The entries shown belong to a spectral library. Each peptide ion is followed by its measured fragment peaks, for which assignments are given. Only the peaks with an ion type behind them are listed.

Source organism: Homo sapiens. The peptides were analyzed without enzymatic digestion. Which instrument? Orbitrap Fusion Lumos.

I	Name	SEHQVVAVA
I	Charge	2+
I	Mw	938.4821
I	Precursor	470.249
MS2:
110.072; 2 "immonium H"
171.114; 6 "y2-H2O"
189.124; 12 "y2"
260.161; 1 "y3"
266.126; 2 "int(HQ)"
291.139; 2 "b5 2+"
336.132; 1 "b3-H2O"
354.142; 6 "b3"
365.195; 1 "int(HQV)"
454.207; 1 "a4"
464.263; 1 "int(HQVV)"
482.201; 25 "b4"
553.275; 12 "a5"
563.260; 1 "b5-H2O"
581.270; 35 "b5"
652.344; 16 "a6"
662.328; 2 "b6-H2O"
680.339; 46 "b6"
723.381; 18 "a7"
733.366; 7 "b7-H2O"
734.350; 3 "b7-NH3"
751.376; 100 "b7"
850.445; 5 "b8"
Certainty: confident, 99%

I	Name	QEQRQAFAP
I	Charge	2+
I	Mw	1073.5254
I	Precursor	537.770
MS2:
101.071; 5 "a1"
102.055; 9 "immonium E"
116.071; 59 "y1"
120.081; 28 "immonium F"
169.098; 4 "y2-H2O"
187.108; 34 "y2"
241.083; 4 "b2-NH3"
258.109; 4 "b2"
327.155; 4 "b5-NH3 2+"
362.182; 4 "b6-H2O 2+"
362.673; 6 "b6-NH3 2+"
480.239; 5 "b8 2+"
542.269; 6 "b4"
670.329; 5 "b5"
724.340; 26 "b6-NH3"
741.367; 77 "b6"
817.435; 10 "y7"
860.441; 42 "a7"
870.423; 28 "b7-H2O"
871.409; 29 "b7-NH3"
888.435; 96 "b7"
931.478; 39 "a8"
941.462; 59 "b8-H2O"
942.447; 31 "b8-NH3"
959.473; 100 "b8"
Certainty: confident, 99%

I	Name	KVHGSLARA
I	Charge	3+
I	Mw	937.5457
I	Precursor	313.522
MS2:
110.072; 48 "immonium H"
203.117; 7 "b4-NH3 2+"
229.130; 16 "y2-NH3"
240.135; 5 "int(GSL-H2O)"
246.157; 39 "y2"
258.146; 6 "int(GSL)"
264.110; 6 "int(HGS-H2O)"
282.121; 5 "int(HGS)"
300.168; 6 "y3-NH3"
317.194; 92 "y3"
348.204; 71 "b3-NH3"
365.230; 9 "b3"
381.190; 5 "int(VHGS)"
430.279; 47 "y4"
492.258; 16 "b5-NH3"
499.300; 5 "y5-H2O"
517.311; 34 "y5"
556.322; 12 "y6-H2O"
574.333; 100 "y6"
693.381; 18 "y7-H2O"
711.392; 74 "y7"
Certainty: confident, 99%